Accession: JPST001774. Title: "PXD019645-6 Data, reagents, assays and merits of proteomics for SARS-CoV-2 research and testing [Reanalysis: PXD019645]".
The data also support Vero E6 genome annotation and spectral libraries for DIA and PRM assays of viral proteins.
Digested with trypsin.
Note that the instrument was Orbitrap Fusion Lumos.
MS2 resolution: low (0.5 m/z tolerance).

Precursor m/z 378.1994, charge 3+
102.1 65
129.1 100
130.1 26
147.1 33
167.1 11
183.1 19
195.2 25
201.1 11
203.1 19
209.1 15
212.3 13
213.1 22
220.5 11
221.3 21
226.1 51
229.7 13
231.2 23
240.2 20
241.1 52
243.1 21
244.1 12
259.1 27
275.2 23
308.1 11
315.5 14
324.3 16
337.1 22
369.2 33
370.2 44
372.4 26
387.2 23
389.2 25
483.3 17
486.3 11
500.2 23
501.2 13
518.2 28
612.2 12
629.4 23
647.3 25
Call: KEEVEENKK 0.99
Formula: C47H81N13O19
Share of listed intensity explained: 45%
Backbone bonds with an ion: 6 of 8
Residues whose order the peaks leave open: K1-E3
Identified fragments:
102.1 65 unassigned
129.1 100 y1-H2O
130.1 26 unassigned
147.1 33 y1
167.1 11 unassigned
183.1 19 unassigned
195.2 25 y3++
201.1 11 unassigned
203.1 19 unassigned
209.1 15 unassigned
212.3 13 unassigned
213.1 22 unassigned
220.5 11 unassigned
221.3 21 unassigned
226.1 51 unassigned
229.7 13 unassigned
231.2 23 unassigned
240.2 20 unassigned
241.1 52 b2-NH3
243.1 21 unassigned
244.1 12 unassigned
259.1 27 unassigned
275.2 23 y2
308.1 11 b5++
315.5 14 unassigned
324.3 16 y5++
337.1 22 unassigned
369.2 33 b3-H2O
370.2 44 b3-NH3
372.4 26 unassigned
387.2 23 b3
389.2 25 y3
483.3 17 unassigned
486.3 11 b4
500.2 23 unassigned
501.2 13 unassigned
518.2 28 y4
612.2 12 unassigned
629.4 23 unassigned
647.3 25 y5